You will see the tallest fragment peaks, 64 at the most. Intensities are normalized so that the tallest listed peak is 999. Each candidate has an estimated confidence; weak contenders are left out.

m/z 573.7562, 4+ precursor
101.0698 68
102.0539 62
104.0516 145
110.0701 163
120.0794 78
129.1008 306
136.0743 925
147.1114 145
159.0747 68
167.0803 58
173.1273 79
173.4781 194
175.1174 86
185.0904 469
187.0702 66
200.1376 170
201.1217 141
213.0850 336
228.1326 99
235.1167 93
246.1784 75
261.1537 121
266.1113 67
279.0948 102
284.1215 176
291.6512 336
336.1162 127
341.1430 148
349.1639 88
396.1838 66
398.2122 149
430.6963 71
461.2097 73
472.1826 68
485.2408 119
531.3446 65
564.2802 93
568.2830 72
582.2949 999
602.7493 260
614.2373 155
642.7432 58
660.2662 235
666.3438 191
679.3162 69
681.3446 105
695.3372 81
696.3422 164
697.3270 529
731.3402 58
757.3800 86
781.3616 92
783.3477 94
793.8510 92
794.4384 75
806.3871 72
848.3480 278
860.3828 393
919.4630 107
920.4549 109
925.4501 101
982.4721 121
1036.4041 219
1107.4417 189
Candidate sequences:
* DPAGMPHPESGQDLYDPSHGGK, 0.99
Calculated mass: 2290.9913 Da
Mass error: +1.9 ppm
Neutral mass: 2290.996 Da
Stretches of unproven order: D1-P2, P6-H7, P8-Q12
Assigned peaks: 582.2949 (y(6)) | 136.0743 (Imm-Y) | 697.3270 (y(7)) | 185.0904 (a(2)) | 860.3828 (y(8)) | 291.6512 (y(6)++) | 213.0850 (b(2)) | 129.1008 (y(1)-H2O) | 602.7493 (b(12)++) | 660.2662 (b(13)++) | 284.1215 (b(3)) | 110.0701 (Imm-H) | 614.2373 (internal PESGQD) | 398.2122 (y(4)) | 341.1430 (b(4)) | 104.0516 (Imm-M) | 147.1114 (y(1)) | 261.1537 (y(3)) | 485.2408 (y(5)) | 279.0948 (internal YD) | 564.2802 (y(6)-H2O) | 235.1167 (internal PH) | 793.8510 (y(15)++) | 349.1639 (y(7)++) | 461.2097 (internal PHPE) | 430.6963 (y(8)++) | 679.3162 (y(7)-H2O) | 101.0698 (Imm-Q) | 472.1826 (b(5)) | 266.1113 (b(3)-H2O) | 102.0539 (Imm-E)

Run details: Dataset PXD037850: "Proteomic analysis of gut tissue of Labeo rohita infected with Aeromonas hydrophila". The sample was sourced from Labeo rohita. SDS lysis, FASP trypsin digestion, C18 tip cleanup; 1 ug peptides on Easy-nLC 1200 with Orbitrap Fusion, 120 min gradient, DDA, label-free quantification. Sample details: material: intestine tissue; treatment: vehicle (PBS injection); time: 48 hours post infection. Protease for the digest: trypsin. Instrument: Orbitrap Fusion (fragmentation by HCD).